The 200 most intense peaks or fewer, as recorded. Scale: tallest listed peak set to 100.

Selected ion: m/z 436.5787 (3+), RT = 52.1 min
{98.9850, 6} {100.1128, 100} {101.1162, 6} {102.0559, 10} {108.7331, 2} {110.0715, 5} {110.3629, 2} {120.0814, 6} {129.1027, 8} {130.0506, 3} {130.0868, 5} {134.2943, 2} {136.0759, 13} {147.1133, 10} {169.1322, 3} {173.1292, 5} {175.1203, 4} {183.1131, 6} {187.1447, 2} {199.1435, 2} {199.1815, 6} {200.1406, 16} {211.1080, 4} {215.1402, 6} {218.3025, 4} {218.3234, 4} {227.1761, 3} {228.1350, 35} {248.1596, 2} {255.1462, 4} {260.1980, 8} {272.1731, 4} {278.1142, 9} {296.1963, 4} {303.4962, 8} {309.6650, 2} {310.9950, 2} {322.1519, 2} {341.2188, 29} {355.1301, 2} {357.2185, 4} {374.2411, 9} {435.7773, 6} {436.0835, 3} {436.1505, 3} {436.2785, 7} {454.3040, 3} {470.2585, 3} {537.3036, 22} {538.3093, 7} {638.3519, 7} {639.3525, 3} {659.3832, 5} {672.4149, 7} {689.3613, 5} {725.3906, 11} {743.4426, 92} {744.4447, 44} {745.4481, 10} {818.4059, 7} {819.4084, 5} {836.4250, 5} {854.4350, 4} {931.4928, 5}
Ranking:
1. INLLESTYNLK (0.99)
Mods: none | Monoisotopic mass: 1306.7133 Da | Intensity explained: 33% | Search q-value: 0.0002
Identified fragments: imm. E (102.06), y_1-H2O (129.10), y_1-NH3 (130.09), imm. Y (136.08), y_1 (147.11), a_2 (200.14), b_2-NH3 (211.11), b_2 (228.14), y_2 (260.20), b_3 (341.22), y_3-NH3 (357.22), y_3 (374.24), b_4 (454.30), y_4 (537.30), y_4 isotope (538.31), y_5 (638.35), y_5 isotope (639.35), y_6 (725.39), y_7-H2O (836.43), y_7 (854.44)

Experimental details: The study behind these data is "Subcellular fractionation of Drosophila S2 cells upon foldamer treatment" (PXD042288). The material is from Drosophila melanogaster. Cells were separated with a subcellular protein fractionation kit with an adapted MNase step, then digested by iST with SP3. Peptides were run on nanoLC C18 with a 50-min gradient and DDA on a Q Exactive HF or Orbitrap Exploris 480. Proteins were proteolysed with trypsin. Instrument: Q Exactive HF, HCD.